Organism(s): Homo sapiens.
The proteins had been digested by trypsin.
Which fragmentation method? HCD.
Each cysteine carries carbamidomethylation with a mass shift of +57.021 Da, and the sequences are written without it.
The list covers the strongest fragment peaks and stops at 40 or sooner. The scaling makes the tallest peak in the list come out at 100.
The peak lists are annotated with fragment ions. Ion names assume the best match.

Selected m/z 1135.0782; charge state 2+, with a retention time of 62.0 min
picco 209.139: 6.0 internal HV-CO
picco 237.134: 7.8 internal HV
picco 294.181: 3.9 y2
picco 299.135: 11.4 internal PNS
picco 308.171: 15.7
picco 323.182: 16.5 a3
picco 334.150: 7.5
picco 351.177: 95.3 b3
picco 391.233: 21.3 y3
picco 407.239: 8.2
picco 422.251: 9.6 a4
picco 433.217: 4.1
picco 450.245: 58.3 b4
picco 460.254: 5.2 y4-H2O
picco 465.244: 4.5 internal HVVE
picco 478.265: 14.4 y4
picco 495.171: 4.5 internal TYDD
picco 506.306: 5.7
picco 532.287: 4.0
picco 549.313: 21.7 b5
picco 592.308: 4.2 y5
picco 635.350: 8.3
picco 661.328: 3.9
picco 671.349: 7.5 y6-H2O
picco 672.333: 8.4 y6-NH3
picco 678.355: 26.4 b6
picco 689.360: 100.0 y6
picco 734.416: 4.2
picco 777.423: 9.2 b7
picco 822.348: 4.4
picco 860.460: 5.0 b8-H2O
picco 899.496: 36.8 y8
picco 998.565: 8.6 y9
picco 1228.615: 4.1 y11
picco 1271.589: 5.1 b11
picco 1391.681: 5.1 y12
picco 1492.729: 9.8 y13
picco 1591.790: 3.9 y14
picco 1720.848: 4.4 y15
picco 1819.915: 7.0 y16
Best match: [Carbamyl]-GLHVVEVTYDDVPIPNSPFK [confident]
Modified residues: carbamylation on the N-terminus
Monoisotopic mass: 2268.1426 Da
From protein: Filamin-B (FLNB, O75369)
Position in protein: 1300-1319
Neutral mass: 2268.142 Da
Order not fixed by the main ion series: G1-H3, P13-I14, F19-K20